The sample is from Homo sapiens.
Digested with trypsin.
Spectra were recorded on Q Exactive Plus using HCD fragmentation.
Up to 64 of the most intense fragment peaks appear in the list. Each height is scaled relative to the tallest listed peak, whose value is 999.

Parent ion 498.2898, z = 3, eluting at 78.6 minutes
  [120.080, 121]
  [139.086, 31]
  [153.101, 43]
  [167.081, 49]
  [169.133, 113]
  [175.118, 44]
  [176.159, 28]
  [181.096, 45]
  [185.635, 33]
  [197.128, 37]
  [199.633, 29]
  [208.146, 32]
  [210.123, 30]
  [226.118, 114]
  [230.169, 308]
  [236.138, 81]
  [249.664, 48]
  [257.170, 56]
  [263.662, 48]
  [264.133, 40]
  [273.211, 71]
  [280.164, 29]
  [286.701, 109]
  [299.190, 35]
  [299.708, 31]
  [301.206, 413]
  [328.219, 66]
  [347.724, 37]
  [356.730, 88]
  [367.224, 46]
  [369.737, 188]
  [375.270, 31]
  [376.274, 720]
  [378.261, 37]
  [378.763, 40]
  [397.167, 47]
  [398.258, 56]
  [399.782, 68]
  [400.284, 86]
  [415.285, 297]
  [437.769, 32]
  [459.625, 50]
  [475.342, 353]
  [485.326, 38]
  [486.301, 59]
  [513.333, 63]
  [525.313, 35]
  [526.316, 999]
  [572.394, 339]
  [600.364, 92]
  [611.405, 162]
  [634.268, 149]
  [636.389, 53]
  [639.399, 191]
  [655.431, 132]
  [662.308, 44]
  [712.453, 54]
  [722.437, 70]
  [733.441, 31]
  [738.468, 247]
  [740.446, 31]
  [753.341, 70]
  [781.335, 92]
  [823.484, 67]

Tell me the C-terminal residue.
It is lysine (K).

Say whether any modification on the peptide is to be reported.
Affirmative: a TMT 6/10/11-plex tag on the N-terminus, phosphorylation on T6 and a TMT 6/10/11-plex tag on K9.

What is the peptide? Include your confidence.
(tmt)-APQITT(ph)PVK(tmt)
Probability: 0.99
Alternative assignments: none close

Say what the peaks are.
| m/z | ion |
|---|---|
| 169.13 | int. PV-CO |
| 197.13 | int. PV |
| 226.12 | int. PQ |
| 230.17 | cleaved tag |
| 273.21 | a1 |
| 286.70 | y3 2+ |
| 301.21 | b1 |
| 328.22 | y4-H3PO4 2+ |
| 376.27 | y1 |
| 398.26 | b2 |
| 475.34 | y2 |
| 526.32 | b3 |
| 572.39 | y3 |
| 611.41 | a4 |
| 639.40 | b4 |
| 655.43 | y4-H3PO4 |
| 712.45 | a5 |
| 722.44 | b5-H2O |
| 740.45 | b5 |
| 823.48 | b6-H3PO4 |